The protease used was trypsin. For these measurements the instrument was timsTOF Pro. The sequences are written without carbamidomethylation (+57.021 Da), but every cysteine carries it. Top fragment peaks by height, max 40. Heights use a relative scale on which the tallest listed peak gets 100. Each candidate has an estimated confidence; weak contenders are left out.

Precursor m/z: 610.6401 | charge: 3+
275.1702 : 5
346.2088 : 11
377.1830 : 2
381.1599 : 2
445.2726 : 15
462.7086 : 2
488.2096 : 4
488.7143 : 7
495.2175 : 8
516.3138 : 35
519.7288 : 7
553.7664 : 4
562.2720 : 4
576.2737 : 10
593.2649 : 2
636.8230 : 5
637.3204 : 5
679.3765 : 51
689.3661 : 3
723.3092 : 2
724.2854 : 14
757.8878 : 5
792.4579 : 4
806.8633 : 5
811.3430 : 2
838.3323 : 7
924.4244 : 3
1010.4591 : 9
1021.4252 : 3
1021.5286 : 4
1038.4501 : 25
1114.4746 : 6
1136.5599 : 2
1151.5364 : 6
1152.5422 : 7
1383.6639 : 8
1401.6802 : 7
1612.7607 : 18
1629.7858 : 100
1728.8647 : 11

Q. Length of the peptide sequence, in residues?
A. It has 17 residues.

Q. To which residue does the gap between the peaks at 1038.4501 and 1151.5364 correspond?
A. A gap of 113.0863 fits leucine or isoleucine (L/I), residue mass 113.0841.

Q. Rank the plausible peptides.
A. TVDLEHNDNIYAVAAGK (confident, 99%)

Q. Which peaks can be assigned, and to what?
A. y15 = 1629.7858, y7 = 679.3765, y6 = 516.3138, b9 = 1038.4501, y15-NH3 = 1612.7607, y5 = 445.2726, y16 = 1728.8647, y4 = 346.2088, b10++ = 576.2737, a9 = 1010.4591, internal DLEH = 495.2175, y13-H2O = 1383.6639, b9++ = 519.7288, b10 iso1 = 1152.5422, y13 = 1401.6802, b10 = 1151.5364, y3 = 275.1702, y12++ iso1 = 637.3204, y14++ = 757.8878, y12++ = 636.8230, y10 = 1021.5286, y8 = 792.4579, b9-NH3 = 1021.4252, b8++ = 462.7086

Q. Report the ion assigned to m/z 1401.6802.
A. The peak at m/z 1401.6802 is y13: the last 13 residues (EHNDNIYAVAAGK), charge 1+.

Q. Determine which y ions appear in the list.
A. y3, y4, y5, y6, y7, y8, y10, y12, y13, y14, y15 and y16.